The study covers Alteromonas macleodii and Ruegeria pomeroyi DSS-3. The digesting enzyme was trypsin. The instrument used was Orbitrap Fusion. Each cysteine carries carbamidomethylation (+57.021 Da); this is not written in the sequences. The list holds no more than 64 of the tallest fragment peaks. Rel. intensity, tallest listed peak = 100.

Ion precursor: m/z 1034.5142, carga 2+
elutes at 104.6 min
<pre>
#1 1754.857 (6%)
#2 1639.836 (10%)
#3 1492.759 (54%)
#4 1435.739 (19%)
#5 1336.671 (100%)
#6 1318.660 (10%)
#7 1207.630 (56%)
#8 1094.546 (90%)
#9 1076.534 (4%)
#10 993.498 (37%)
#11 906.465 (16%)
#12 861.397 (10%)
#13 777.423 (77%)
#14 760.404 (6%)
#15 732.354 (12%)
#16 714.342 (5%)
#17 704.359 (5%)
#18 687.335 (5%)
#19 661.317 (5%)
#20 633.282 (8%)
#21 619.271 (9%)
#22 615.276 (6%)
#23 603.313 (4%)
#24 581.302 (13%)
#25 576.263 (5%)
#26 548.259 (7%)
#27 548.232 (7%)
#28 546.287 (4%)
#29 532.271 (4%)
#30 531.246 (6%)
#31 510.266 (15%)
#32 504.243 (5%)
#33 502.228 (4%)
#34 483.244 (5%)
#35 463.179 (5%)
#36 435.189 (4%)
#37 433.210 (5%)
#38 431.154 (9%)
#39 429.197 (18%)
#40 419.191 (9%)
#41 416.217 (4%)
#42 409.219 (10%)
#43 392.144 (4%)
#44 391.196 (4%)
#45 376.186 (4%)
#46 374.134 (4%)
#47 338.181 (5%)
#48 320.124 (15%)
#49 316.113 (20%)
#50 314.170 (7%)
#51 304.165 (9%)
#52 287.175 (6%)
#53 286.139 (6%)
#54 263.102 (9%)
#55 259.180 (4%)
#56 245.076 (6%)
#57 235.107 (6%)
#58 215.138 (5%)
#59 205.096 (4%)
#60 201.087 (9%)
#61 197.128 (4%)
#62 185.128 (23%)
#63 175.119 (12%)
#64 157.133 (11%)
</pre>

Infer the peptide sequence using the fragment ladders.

The precursor has m/z 1034.5142 and charge 2+, which gives a neutral mass of 2067.014 Da.

y series, reading in from the C-terminus, initial value water plus a proton (19.018):
y1 175.119: +156.101 = R
y2 338.181: +163.062 = Y
y3 409.219: +71.038 = A
y4 510.266: +101.047 = T
y5 581.302: +71.036 = A
y7 777.423: +196.121 = possibly P + V
y8 906.465: +129.042 = E
y9 993.498: +87.033 = S
y10 1094.546: +101.048 = T
y11 1207.630: +113.084 = L/I
y12 1336.671: +129.041 = E
y13 1435.739: +99.068 = V
y14 1492.759: +57.020 = G
y15 1639.836: +147.077 = F
y16 1754.857: +115.021 = D
Spacing between the final y ion and MH+: 313.16 = a stretch that the mass alone does not identify

b ladder (N-terminus first), start = proton (1.007):
b2 185.128: +184.121 = possibly A + L/I
b3 314.170: +129.042 = E
b4 429.197: +115.027 = D
b5 576.263: +147.066 = F
b6 633.282: +57.019 = G
b7 732.354: +99.072 = V
b8 861.397: +129.043 = E

Combined: (184.121 Da)EDFGVELTSE(196.121 Da)ATAYR. These steps give only the mass of each gap. Each L may be isoleucine.

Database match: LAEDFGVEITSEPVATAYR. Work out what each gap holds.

Gap 184.121 -> LA (184.121)
Gap 196.121 -> PV (196.121)
Its calculated mass is 2067.016 Da, and the precursor gives 2067.014.

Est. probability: 0.99
Explained peaks: 157.133 (a2) | 175.119 (y1) | 185.128 (b2) | 197.128 (int. PV) | 201.087 (int. AE) | 205.096 (int. FG) | 215.138 (int. IT) | 235.107 (int. AY) | 245.076 (int. ED) | 263.102 (int. DF) | 286.139 (int. GVE) | 304.165 (int. FGV) | 314.170 (b3) | 316.113 (int. AED) | 320.124 (int. DFG) | 338.181 (y2) | 374.134 (int. EDF-H2O) | 392.144 (int. EDF) | 409.219 (y3) | 419.191 (int. DFGV) | 429.197 (b4) | 433.210 (int. FGVE) | 463.179 (int. AEDF) | 510.266 (y4) | 576.263 (b5) | 581.302 (y5) | 603.313 (int. PVATAY) | 615.276 (b6-H2O) | 633.282 (b6) | 704.359 (a7) | 714.342 (b7-H2O) | 732.354 (b7) | 760.404 (y7-NH3) | 777.423 (y7) | 861.397 (b8) | 906.465 (y8) | 993.498 (y9) | 1076.534 (y10-H2O) | 1094.546 (y10) | 1207.630 (y11) | 1318.660 (y12-H2O) | 1336.671 (y12) | 1435.739 (y13) | 1492.759 (y14) | 1639.836 (y15) | 1754.857 (y16)